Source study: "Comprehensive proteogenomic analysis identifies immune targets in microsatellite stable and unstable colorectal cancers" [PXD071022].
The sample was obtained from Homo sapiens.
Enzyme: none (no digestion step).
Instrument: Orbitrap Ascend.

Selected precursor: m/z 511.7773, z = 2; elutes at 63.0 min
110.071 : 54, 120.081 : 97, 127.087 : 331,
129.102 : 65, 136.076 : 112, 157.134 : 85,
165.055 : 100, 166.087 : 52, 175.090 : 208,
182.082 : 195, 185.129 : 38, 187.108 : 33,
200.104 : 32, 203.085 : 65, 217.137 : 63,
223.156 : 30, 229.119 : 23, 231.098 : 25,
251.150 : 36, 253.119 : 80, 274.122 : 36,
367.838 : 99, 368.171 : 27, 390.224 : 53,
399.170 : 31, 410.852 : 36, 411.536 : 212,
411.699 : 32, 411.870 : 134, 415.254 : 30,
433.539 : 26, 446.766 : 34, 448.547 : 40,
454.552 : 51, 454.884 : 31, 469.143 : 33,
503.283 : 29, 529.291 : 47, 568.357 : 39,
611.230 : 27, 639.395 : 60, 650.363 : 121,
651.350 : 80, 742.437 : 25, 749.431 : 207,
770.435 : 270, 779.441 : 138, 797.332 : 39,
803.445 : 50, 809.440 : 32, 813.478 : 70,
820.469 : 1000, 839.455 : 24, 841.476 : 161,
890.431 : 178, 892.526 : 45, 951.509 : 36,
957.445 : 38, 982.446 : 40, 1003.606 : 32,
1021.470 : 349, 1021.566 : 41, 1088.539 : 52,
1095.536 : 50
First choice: AMAVRIQAY
Confidence in the match: 99%
Lower-ranked matches: none close
Modifications: none
Theoretical neutral mass: 1021.5379 Da
Error: +2.1 ppm
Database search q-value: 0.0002
Peak labels:
ion	m/z
y7	820.469
b7	770.435
a2	175.090
y6	749.431
y1	182.082
b8	841.476
y5	650.363
Imm-Y	136.076
y2	253.119
a8	813.478
b2	203.085
y7-NH3	803.445
b5	529.291
y8	951.509
b3	274.122
internal QA	200.104
a7	742.437